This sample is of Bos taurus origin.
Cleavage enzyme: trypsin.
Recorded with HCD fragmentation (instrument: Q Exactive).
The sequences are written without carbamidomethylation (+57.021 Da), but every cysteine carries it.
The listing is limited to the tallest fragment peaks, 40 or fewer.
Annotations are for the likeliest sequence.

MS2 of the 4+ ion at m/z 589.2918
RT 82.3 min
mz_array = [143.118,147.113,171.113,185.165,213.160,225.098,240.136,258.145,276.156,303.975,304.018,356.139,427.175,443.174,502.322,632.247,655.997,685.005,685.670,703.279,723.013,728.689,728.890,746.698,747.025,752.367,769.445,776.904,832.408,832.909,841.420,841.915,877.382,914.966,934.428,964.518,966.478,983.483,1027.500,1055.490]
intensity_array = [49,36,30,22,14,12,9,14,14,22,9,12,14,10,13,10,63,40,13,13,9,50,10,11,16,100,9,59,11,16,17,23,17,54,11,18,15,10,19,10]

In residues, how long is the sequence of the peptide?
A total of 19 residues.

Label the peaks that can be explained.
ion	m/z
y1	147.113
y2	276.156
y4	502.322
y12^2	776.904
y13^2	841.420
y14^2	914.966
y15^2	983.483
y15^3	655.997
y16^3	685.005
y17^3	728.689
y18^3	752.367
b2	171.113
y2-18	258.145
y13-17^2	832.909
a2	143.118
int SH	225.098
int MSH	356.139
int AMSH	427.175
y13^2 13C	841.915

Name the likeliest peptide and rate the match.
VAMSHFEPNEYIRYDLLEK
How sure: 99%
Could also be: none close

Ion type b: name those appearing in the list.
b2.